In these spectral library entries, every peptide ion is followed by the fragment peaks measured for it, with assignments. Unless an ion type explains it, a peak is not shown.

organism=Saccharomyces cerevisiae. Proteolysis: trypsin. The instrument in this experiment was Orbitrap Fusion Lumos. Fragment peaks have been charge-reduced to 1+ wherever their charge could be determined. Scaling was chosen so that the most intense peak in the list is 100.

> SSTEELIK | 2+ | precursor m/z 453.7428
> 258.109: 6 = b3-H2O
> 260.197: 28 = y2
> 342.130: 5 = int TEE-H2O
> 354.167: 4 = int EEL-H2O
> 360.141: 27 = int TEE
> 366.711: 5 = y6++
> 372.177: 10 = int EEL
> 373.282: 16 = y3
> 401.222: 6 = y7-H2O++
> 445.231: 5 = precursor-NH3++
> 447.173: 4 = int STEE
> 473.225: 28 = int TEEL
> 484.314: 6 = y4-H2O
> 502.324: 32 = y4
> 613.356: 10 = y5-H2O
> 631.367: 57 = y5
> 714.405: 13 = y6-H2O
> 732.414: 100 = y6
> 801.435: 10 = y7-H2O
> 819.446: 27 = y7
Est. probability: 99%

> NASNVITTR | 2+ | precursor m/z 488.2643
> 186.087: 30 = b2
> 255.109: 7 = b3-H2O
> 377.215: 31 = y3
> 414.238: 6 = int SNVI
> 469.210: 7 = b5-NH3
> 490.299: 54 = y4
> 589.368: 23 = y5
> 703.412: 41 = y6
> 790.443: 100 = y7
Est. probability: 99%

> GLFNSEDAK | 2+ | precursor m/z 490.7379
> 200.140: 5 = y2-H2O
> 201.124: 5 = y2-NH3
> 202.083: 3 = int NS
> 218.150: 28 = y2
> 233.165: 9 = int LF-CO
> 234.125: 3 = int FN-CO
> 261.160: 2 = int LF
> 262.119: 15 = int FN
> 314.098: 2 = int SED-H2O
> 332.109: 5 = int SED
> 333.178: 14 = y3
> 349.151: 3 = int FNS
> 397.173: 7 = y7-NH3++
> 405.686: 4 = y7++
> 446.152: 5 = int NSED
> 462.222: 9 = y4
> 531.241: 4 = y5-H2O
> 549.253: 47 = y5
> 645.285: 4 = y6-H2O
> 646.269: 21 = y6-NH3
> 663.295: 68 = y6
> 792.354: 5 = y7-H2O
> 793.337: 11 = y7-NH3
> 810.364: 100 = y7
Est. probability: 99%

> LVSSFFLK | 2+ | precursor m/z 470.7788
> 185.165: 74 = a2
> 213.160: 13 = b2
> 242.187: 2 = y2-H2O
> 260.198: 15 = y2
> 304.130: 17 = int SSF-H2O
> 322.141: 18 = int SSF
> 382.176: 5 = int SFF
> 407.266: 11 = y3
> 554.336: 7 = y4
> 641.367: 6 = y5
> 710.385: 2 = y6-H2O
> 728.400: 100 = y6
> 809.461: 3 = y7-H2O
> 827.468: 24 = y7
Est. probability: 99%

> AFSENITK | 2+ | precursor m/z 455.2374
> 191.118: 69 = a2
> 200.140: 5 = int NI-CO
> 217.082: 7 = int SE
> 219.113: 11 = b2
> 228.134: 3 = int NI
> 230.150: 3 = y2-H2O
> 244.093: 4 = int EN
> 248.161: 17 = y2
> 311.172: 2 = int NIT-H2O
> 329.182: 4 = int NIT
> 331.125: 22 = int SEN
> 361.245: 6 = y3
> 410.714: 2 = y7-H2O++
> 444.210: 6 = int SENI
> 458.262: 2 = y4-NH3
> 475.288: 11 = y4
> 586.323: 2 = y5-H2O
> 604.332: 10 = y5
> 673.352: 5 = y6-H2O
> 674.337: 2 = y6-NH3
> 691.363: 100 = y6
> 820.420: 4 = y7-H2O
> 838.431: 11 = y7
Est. probability: 99%